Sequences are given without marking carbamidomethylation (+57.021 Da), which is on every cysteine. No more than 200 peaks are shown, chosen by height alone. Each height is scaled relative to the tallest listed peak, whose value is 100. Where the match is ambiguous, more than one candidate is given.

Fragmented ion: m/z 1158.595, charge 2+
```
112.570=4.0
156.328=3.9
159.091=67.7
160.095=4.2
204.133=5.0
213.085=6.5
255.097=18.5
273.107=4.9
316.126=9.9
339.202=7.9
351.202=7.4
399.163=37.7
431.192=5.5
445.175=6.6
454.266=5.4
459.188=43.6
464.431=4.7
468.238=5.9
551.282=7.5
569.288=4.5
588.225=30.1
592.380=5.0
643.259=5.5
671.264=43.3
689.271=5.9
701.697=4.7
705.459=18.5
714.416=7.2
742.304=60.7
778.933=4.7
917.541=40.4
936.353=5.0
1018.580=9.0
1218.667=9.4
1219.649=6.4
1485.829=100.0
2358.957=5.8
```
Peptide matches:
1. (+42.01)-TEWETAAPAVAETPDIKLFGK | 0.99
Modified residues: acetylation on the N-terminus
Elemental formula: C106H162N24O34
Calculated monoisotopic mass: 2315.1685 Da
Share of listed intensity explained: 84%
Bond coverage: 13 of 20
Protein match: Small ribosomal subunit protein uS7 (RPS5, P46782)
Protein positions: 2-22
Observed mass: 2315.175 Da
Annotated peaks: 159.09 immonium W, 160.10 immonium W iso1, 204.13 y2, 213.09 internal-PD, 255.10 b2-H2O, 273.11 b2, 316.13 internal-EW, 339.20 internal-APAV, 351.20 y3, 431.19 a3, 454.27 internal-PDIK, 459.19 b3, 569.29 internal-PAVAET, 588.23 b4, 592.38 y5, 671.26 b5-H2O, 689.27 b5, 705.46 y6, 714.42 internal-PDIKLF, 742.30 b6-H2O, 778.93 y15++, 917.54 y8, 1018.58 y9, 1218.67 y11, 1485.83 y14

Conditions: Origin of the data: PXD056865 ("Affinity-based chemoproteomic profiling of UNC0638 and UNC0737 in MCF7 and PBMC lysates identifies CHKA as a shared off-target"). The sample was prepared from Homo sapiens. Recorded for this sample: strain: peripheral blood mononuclear cells; material: whole cell lysate; extract: affinity pull-down on immobilised UNC0965 (biotinylated UNC0638). Protein digestion was performed with trypsin. Source instrument: Q Exactive. Multiply charged fragments may be listed at their singly charged m/z, since the data were charge-deconvoluted.